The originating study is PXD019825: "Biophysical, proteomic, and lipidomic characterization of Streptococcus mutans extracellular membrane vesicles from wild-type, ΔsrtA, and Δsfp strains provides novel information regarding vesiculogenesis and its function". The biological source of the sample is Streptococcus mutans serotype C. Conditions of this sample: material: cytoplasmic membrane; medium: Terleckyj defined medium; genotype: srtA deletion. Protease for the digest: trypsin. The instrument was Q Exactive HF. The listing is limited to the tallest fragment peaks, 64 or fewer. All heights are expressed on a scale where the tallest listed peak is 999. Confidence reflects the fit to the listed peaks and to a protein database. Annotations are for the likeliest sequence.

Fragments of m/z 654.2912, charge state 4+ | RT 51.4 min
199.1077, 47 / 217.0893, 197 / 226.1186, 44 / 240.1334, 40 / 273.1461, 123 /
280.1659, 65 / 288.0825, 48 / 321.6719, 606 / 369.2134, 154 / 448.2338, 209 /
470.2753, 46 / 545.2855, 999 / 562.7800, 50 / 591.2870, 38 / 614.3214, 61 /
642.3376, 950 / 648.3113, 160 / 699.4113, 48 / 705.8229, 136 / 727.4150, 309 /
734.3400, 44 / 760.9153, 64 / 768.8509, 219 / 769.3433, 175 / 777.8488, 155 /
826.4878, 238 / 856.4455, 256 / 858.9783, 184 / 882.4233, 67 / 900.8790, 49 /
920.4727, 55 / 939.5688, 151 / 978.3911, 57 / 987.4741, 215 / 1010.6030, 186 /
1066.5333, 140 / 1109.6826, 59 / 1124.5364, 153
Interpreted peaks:
- y4+, 448.2338
- y5+ +P, 545.2855
- y5++, 273.1461
- y6+ +P, 642.3376
- y6++, 321.6719
- b5+, 614.3214
- b6+ +I, 727.4150
- b7+ +E, 856.4455
- b8+ +M, 987.4741
- b9+ +H, 1124.5364
- b9++, 562.7800
- b10++ +G, 591.2870
- b11++ +N, 648.3113
- b12++ +N(+0.98), 705.8229
- b13++ +G, 734.3400
- b14++ +S, 777.8488
- b16++ +MD, 900.8790
- b14-H2O++, 768.8509
- b14-NH3++, 769.3433
- b18-NH3++, 978.3911
- a6+, 699.4113
- internal-PAA, 240.1334
- internal-DGD, 288.0825
Leading candidate: NRETLIEMHGNN(+0.98)GSMDGDPPAAMR
Match confidence: 95%
Formula: C104H168N34O39S3; Error: -0.5 ppm; Bonds covered: 14 of 23; Protein: DNA topoisomerase 4 subunit A (parC, A0AAX1K3Q6); Position in protein: 94-117; Organism: Streptococcus mutans; Observed mass: 2613.136 Da